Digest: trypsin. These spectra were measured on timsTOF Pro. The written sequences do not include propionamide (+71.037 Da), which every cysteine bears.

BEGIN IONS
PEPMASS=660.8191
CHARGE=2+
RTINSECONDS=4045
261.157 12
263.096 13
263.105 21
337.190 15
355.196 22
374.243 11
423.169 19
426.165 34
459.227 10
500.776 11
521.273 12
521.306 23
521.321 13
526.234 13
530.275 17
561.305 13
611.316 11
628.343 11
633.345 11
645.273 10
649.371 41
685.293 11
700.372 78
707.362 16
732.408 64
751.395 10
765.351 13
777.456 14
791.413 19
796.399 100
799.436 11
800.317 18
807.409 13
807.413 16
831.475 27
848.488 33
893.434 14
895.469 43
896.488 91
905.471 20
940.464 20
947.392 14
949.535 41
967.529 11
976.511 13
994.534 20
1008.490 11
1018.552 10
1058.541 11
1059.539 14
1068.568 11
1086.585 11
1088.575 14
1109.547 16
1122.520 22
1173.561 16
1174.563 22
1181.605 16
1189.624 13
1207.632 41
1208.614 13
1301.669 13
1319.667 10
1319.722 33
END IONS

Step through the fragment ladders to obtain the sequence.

The precursor at m/z 660.8191, charge 2+, has a neutral mass of 1319.624 Da.

For the y series, read from the C-terminus and start from water plus a proton (19.018):
y2 261.157: +242.139 = a gap (could be E + L/I, or K + N, in either order)
y3 374.243: +113.086 = L/I
y4 521.306: +147.063 = F
y5 649.371: +128.065 = Q
y6 796.399: +147.028 = M(+15.99)
y7 895.469: +99.070 = V
y8 1058.541: +163.072 = Y
y9 1173.561: +115.020 = D
MH+ - last y ion: 147.07 = F

b ions in order from the N-terminus, measured from a proton (1.007):
b2 263.105: +262.098 = a gap (could be D + F, or M + M, in either order)
b3 426.165: +163.060 = Y
b(n) 800.317: +374.152 = an open gap
b(n) 947.392: +147.075 = F
Beyond the last b ion, up to the whole peptide (MH+, less water): 355.23 = an open gap

These singly charged ions give only part of the sequence: FDYVM[+15.9949]QFL<gap 242.139>. Leu and Ile weigh the same, so both are written L.

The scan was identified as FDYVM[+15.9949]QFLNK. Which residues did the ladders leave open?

NK weighs 242.138, for the gap of 242.139.
Its calculated mass is 1319.622 Da, and the precursor gives 1319.624.

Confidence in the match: 99%
Peaks accounted for:
y2	261.157
b2	263.105
y3	374.243
internal M[+15.9949]QF	423.169
b3	426.165
y4	521.306
y5	649.371
y6-CH4SO	732.408
y6	796.399
b6	800.317
y7-CH4SO	831.475
y7	895.469
b7	947.392
y8-CH4SO	994.534
y8	1058.541
y8 iso1	1059.539
y9	1173.561
y9 iso1	1174.563